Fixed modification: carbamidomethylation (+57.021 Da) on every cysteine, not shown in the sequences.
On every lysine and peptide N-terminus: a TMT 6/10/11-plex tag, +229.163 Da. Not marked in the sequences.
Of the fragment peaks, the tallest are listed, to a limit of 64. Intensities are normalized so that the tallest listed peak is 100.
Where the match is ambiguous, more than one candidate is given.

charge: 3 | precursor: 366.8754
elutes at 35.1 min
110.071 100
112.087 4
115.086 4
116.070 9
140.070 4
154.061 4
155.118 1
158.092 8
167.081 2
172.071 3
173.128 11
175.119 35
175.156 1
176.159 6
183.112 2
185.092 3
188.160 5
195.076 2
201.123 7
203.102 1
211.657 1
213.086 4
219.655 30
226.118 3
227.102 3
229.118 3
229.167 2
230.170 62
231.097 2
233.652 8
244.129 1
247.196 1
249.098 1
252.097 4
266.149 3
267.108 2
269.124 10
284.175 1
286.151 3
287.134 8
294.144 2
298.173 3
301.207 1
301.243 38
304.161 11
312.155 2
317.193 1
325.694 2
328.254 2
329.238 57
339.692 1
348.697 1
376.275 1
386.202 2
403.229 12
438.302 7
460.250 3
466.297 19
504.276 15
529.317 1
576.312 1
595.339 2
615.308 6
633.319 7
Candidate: VHETVER
Confidence in the match: very strong, 99%
Calculated monoisotopic mass: 1097.6032 Da; Precursor error: +1.1 ppm; Source protein: Integrator complex subunit 11 (INTS11, Q5TA45); Location: 225-231; Protein's organism: Homo sapiens; Precursor neutral mass: 1097.604 Da; Order not fixed by the main ion series: none
Identified fragments: 110.071 [Imm-H]; 230.170 [intact tag]; 329.238 [b1+]; 301.243 [a1+]; 175.119 [y1+]; 466.297 [b2+]; 504.276 [y4+]; 403.229 [y3+]; 173.128 [int TV-CO]; 304.161 [y2+]; 287.134 [y2-NH3+]; 233.652 [b2++]; 158.092 [y1-NH3+]; 633.319 [y5+]; 201.123 [int TV]; 438.302 [a2+]; 615.308 [y5-H2O+]; 213.086 [int ET-H2O]; 112.087 [Imm-R-NH3]; 229.118 [int VE]; 298.173 [b3++]; 286.151 [y2-H2O+]; 595.339 [b3+]; 267.108 [int HE]; 386.202 [y3-NH3+]; 231.097 [int ET]; 183.112 [int TV-H2O]; 244.129 [y4-NH3++]; 339.692 [b4-H2O++]; 249.098 [int HE-H2O]; 348.697 [b4++]; 203.102 [int ET-CO]

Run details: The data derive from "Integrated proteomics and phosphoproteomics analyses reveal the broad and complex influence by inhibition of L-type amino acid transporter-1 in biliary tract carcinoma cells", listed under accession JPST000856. The sample comes from Homo sapiens. Sample conditions: strain: KKU-100; material: biliary tract cancer cells; extract: whole proteome. The protease used was trypsin. The mass spectrometer was Q Exactive.